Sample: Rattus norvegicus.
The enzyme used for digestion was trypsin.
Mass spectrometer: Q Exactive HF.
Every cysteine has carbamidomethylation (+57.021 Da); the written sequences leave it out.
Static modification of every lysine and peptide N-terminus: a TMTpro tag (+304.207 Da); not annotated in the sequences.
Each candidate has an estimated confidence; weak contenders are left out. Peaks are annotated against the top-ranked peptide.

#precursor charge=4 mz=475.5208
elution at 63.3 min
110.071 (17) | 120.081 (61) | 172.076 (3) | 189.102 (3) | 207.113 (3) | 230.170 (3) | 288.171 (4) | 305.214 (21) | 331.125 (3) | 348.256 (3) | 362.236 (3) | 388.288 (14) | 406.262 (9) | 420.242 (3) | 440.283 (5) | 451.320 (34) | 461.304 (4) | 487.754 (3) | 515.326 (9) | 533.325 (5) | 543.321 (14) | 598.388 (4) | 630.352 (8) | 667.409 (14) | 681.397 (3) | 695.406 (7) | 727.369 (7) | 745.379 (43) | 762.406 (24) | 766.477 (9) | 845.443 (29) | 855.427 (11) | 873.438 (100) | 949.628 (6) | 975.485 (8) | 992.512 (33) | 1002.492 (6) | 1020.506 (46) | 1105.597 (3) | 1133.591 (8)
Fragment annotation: b5 at 873.44 | immonium F at 120.08 | b6 at 1020.51 | b4 at 745.38 | y1 at 451.32 | a6 at 992.51 | a5 at 845.44 | intact tag at 305.21 | immonium H at 110.07 | y3 at 667.41 | b2 at 543.32 | b5-18 at 855.43 | a2 at 515.33 | b1 at 406.26 | y4 at 766.48 | b3 at 630.35 | b7 at 1133.59 | b4-18 at 727.37 | b6-18 at 1002.49 | y5(2+) at 440.28 | y2 at 598.39 | a7 at 1105.60 | internal SDQ at 331.13
Top candidate: THSDQFLVS(-18.01)FK
Match confidence: probable
Modified residues: dehydration on S9; Chemical formula: C76[13C]14H137N17[15N]4O23; Backbone bonds with an ion: 10 of 10; Observed mass: 1898.054 Da